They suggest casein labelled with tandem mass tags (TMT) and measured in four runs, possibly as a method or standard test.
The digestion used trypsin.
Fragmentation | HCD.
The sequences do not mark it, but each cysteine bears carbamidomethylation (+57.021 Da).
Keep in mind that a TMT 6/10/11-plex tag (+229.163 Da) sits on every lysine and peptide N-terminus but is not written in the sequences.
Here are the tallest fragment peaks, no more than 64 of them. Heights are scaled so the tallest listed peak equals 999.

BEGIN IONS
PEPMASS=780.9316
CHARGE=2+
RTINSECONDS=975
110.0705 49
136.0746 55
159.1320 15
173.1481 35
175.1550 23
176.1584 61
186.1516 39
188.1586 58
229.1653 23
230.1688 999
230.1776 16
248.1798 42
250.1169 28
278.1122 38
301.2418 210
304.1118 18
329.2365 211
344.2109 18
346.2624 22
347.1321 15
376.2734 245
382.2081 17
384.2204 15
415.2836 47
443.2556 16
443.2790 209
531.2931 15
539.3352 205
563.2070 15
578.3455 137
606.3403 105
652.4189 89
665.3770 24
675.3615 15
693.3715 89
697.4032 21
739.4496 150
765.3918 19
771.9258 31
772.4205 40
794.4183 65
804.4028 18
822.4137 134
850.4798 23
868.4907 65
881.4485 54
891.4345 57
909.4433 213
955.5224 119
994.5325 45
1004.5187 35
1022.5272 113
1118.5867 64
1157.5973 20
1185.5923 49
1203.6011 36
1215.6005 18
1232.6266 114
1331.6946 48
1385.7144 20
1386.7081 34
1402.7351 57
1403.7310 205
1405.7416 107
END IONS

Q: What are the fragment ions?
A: y1 at 376.2734 | y2 at 539.3352 | y3 at 652.4189 | y4 at 739.4496 | y5 at 868.4907 | y6 at 955.5224 | y7 at 1118.5867 | y8 at 1232.6266 | b1 at 329.2365 | b2 at 443.2790 | b3 at 606.3403 | b4 at 693.3715 | b5 at 822.4137 | b6 at 909.4433 | b7 at 1022.5272 | b8 at 1185.5923 | y5-H2O at 850.4798 | y8-NH3 at 1215.6005 | b4-H2O at 675.3615 | b5-H2O at 804.4028 | b6-H2O at 891.4345 | b7-H2O at 1004.5187 | a1 at 301.2418 | a2 at 415.2836 | a3 at 578.3455 | a4 at 665.3770 | a5 at 794.4183 | a6 at 881.4485 | a7 at 994.5325 | a8 at 1157.5973 | p-H2O++ at 771.9258 | p-NH3++ at 772.4205 | internal NY-CO at 250.1169 | internal NY at 278.1122 | internal SES at 304.1118 | imm Y at 136.0746 | tag ion at 230.1688

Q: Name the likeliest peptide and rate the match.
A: VNYSESLYK
P(correct): 99%